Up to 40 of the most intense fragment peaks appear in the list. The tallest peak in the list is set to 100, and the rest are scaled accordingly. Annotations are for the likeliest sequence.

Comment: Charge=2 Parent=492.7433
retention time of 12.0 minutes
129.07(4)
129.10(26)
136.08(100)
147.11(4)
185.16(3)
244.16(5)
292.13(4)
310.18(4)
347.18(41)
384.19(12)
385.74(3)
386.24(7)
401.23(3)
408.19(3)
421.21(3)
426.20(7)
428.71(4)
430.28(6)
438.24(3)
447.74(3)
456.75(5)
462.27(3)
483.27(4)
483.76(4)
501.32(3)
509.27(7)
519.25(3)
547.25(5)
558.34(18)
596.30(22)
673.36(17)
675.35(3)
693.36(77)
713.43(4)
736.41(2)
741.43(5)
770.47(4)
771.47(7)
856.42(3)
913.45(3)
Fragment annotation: 129.07: b2; 129.10: y1-H2O; 136.08: Imm-Y; 147.11: y1; 292.13: b3; 310.18: y2; 347.18: y6^2; 384.19: internal PSAQ; 421.21: y3-NH3; 428.71: y7^2; 438.24: y3; 509.27: y4; 519.25: a6; 547.25: b6; 596.30: y5; 693.36: y6; 856.42: y7; 913.45: y8
Putative peptide: AGYPSAQYK - high, 99%
Calculated monoisotopic mass: 983.4712 Da
Error: +0.8 ppm
Intensity explained: 74%
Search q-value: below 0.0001
Protein: non-specific serine/threonine protein kinase (Amuc_1421, B2UKX1)
Protein positions: 618-626
Measured neutral mass: 983.472 Da
Residues the ladder does not order: none

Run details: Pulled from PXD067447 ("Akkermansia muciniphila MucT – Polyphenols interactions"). Organism: Akkermansia muciniphila ATCC BAA-835. Sample conditions: strain: MucT (ATCC BAA-835); material: cells; medium: basal medium; treatment: vehicle control; time: 21 h. Protein digestion was performed with trypsin. Fragmentation: HCD; instrument: Orbitrap Exploris 480.